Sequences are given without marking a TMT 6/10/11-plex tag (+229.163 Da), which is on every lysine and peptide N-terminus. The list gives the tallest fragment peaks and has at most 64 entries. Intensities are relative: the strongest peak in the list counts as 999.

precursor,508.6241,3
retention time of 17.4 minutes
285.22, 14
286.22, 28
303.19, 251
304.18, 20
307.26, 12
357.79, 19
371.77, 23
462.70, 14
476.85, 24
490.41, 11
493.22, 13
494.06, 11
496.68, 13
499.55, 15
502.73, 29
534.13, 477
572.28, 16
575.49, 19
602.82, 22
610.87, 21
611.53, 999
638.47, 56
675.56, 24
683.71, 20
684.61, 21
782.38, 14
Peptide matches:
1. NLREPIGPDQR (prob. 99%)
Formula: C62[13C]4H111N20[15N]O20
Theoretical neutral mass: 1522.8419 Da
Mass error: +5.6 ppm
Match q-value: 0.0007
Observed mass: 1522.850 Da
Explained peaks: 286.22 [y2-NH3], 303.19 [y2], 371.77 [b4^2], 476.85 [b6^2], 502.73 [parent-H2O^3], 534.13 [y9^2], 611.53 [b9^2], 675.56 [b10^2]

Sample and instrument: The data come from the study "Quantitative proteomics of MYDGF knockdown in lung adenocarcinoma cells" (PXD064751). Origin (species): Homo sapiens. The digesting enzyme was trypsin. Spectra were recorded on Orbitrap Fusion Lumos using CID fragmentation. Fragment tolerance: 0.5 m/z.